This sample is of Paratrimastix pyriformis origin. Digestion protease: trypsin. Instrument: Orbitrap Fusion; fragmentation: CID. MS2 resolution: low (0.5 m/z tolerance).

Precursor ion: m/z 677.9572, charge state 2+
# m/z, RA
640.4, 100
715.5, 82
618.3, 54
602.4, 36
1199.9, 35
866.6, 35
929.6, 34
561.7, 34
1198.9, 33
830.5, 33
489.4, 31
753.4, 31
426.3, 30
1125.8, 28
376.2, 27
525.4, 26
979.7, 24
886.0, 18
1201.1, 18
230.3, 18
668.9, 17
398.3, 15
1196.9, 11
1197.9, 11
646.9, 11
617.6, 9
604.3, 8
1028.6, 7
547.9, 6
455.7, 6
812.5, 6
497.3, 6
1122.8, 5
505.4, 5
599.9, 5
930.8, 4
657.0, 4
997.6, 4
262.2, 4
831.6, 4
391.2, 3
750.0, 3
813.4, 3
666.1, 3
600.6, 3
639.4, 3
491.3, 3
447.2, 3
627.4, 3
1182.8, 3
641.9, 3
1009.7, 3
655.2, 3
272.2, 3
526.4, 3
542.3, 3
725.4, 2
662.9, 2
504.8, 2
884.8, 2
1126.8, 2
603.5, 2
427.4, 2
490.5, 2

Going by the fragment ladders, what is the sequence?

Converting the precursor at m/z 677.9572 (2+) to neutral mass gives 1353.900 Da.

y ions: C-terminus first, starting mass water plus a proton (19.018):
y1 376.2: +357.2 = K(+229.16)
y2 489.4: +113.2 = L/I
y3 602.4: +113.0 = L/I
y4 715.5: +113.1 = L/I
y5 830.5: +115.0 = D
y6 929.6: +99.1 = V
y7 1028.6: +99.0 = V
MH+ - last y ion: 326.3 = P with the terminal +229.16

We read the b series from the N-terminus, starting from a proton (1.007):
b2 426.3: +425.3 = perhaps P + V, after taking off the terminal +229.16 (order unknown)
b3 525.4: +99.1 = V
b4 640.4: +115.0 = D
b5 753.4: +113.0 = L/I
b6 866.6: +113.2 = L/I
b7 979.7: +113.1 = L/I
From the final b ion to the whole peptide (MH+ minus water): 357.2 = K(+229.16)

Sequence matched: (+229.16)-PVVDIILK(+229.16) (theoretical mass 1353.900 Da). These steps cannot tell L from I.

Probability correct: 99%
Matched peaks: {"y_1": 376.2, "a_2": 398.3, "b_2": 426.3, "b_2+i": 427.4, "y_2": 489.4, "y_2+i": 490.5, "a_3": 497.3, "b_3": 525.4, "b_3+i": 526.4, "y_3": 602.4, "y_3+i": 603.5, "b_4": 640.4, "parent-H2O^2": 668.9, "y_4": 715.5, "b_5": 753.4, "y_5-H2O": 812.5, "y_5-H2O+i": 813.4, "y_5": 830.5, "y_5+i": 831.6, "b_6": 866.6, "y_6": 929.6, "y_6+i": 930.8, "b_7": 979.7, "y_7": 1028.6}